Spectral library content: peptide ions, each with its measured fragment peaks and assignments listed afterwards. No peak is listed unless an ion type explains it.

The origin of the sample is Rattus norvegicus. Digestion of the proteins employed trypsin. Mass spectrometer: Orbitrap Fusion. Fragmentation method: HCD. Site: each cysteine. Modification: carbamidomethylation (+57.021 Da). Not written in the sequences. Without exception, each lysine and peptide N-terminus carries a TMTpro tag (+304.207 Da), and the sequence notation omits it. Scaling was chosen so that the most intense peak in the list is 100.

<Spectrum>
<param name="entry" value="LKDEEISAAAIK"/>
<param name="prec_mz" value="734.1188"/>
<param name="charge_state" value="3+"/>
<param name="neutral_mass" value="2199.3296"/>
<masses>230.114 301.151 305.215 390.304 418.299 425.805 451.321 483.319 547.840 564.406 612.362 635.443 668.904 703.415 706.480 712.420 738.933 747.938 777.518 783.457 818.976 864.549 965.630 977.635 1094.673 1223.716</masses>
<heights>7 7 35 14 28 4 100 29 16 40 55 37 24 16 27 26 16 22 16 29 9 22 7 6 4 9</heights>
<assignment>"int(SAA)" "int(SAAA)" "whole tag" "a1" "b1" "b2++" "y1" "b3++" "b4++" "y2" "b5++" "y3" "b6++" "b7-H2O++" "y4" "b7++" "b8-H2O++" "b8++" "y5" "b9++" "b10++" "y6" "b3" "y7" "b4" "b5"</assignment>
</Spectrum>
Confidence: almost certain